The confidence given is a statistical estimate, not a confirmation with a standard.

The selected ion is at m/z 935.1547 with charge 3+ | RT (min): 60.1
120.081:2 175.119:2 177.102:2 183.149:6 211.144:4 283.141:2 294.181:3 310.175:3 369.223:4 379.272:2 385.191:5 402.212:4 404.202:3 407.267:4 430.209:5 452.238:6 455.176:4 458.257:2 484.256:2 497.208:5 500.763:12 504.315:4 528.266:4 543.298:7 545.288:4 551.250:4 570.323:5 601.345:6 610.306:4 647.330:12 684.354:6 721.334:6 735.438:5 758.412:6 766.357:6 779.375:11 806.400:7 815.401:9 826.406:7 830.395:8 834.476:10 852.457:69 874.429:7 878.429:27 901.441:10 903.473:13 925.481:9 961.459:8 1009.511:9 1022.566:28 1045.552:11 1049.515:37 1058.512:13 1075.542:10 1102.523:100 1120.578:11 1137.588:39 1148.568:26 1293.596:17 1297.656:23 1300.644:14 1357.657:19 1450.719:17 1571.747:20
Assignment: LPPPVLPFHDVSFGYN(+0.98)GLPANFLYK
Certainty: 0.90
Mods: deamidation on N16
Formula: C138H195N29O34
Share of listed intensity explained: 30%
Bond coverage: 10 of 24
Peak annotations:
| m/z | ion |
|---|---|
| 852.457 | y7 |
| 1137.588 | y10 |
| 1022.566 | y9 |
| 1357.657 | y12 |
| 1300.644 | y11 |
| 1120.578 | y10-NH3 |
| 183.149 | a2 |
| 684.354 | y5 |
| 430.209 | internal PANF |
| 570.323 | y4 |
| 497.208 | internal PFHD |
| 211.144 | b2 |
| 504.315 | b5 |
| 294.181 | internal PPV |
| 310.175 | y2 |
| 283.141 | internal PAN |
| 120.081 | imm F |

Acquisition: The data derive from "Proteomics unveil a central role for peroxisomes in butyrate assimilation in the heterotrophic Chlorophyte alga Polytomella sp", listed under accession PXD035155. The sample material stems from Polytomella sp. SAG 198.80. The sample: strain: SAG 198.80; material: cells; medium: HBP medium with butyrate (1 gC/L); time: exponential growth phase. Digested with trypsin. The experiment used Q Exactive HF as its mass spectrometer.